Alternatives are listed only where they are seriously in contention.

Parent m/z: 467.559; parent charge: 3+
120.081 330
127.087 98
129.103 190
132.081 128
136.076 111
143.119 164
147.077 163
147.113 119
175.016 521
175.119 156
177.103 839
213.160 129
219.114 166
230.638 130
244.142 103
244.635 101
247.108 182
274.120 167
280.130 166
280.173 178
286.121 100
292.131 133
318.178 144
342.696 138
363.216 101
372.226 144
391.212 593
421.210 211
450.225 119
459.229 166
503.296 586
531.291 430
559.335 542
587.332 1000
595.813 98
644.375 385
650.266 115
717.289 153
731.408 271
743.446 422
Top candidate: SRFPVPPPEC(+57.02)SAG
Est. probability: 99%
Monoisotopic mass: 1399.6554 Da | Bonds covered: 6 of 12 | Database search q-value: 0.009 | Measured neutral mass: 1399.655 Da | Specificity: one end was not made by the enzyme | Residues the ladder does not order: S1-R2, P7-S11, A12-G13
Ions assigned: immonium F 120.081 | y2 147.077 | b2 244.142 | b4^2 244.635 | b6^2 342.696 | a3 363.216 | b3 391.212 | int. PPPE 421.210 | a5 559.335 | b5 587.332 | y7 717.289

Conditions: Sample conditions: organism: Arabidopsis thaliana; strain: Columbia; material: submerged culture medium; genotype: wild type; medium: B5 liquid medium with 1% sucrose; extract: Lys-C/trypsin digest. The proteins underwent trypsin digestion. Instrument used: Q Exactive. Fragmentation used: HCD.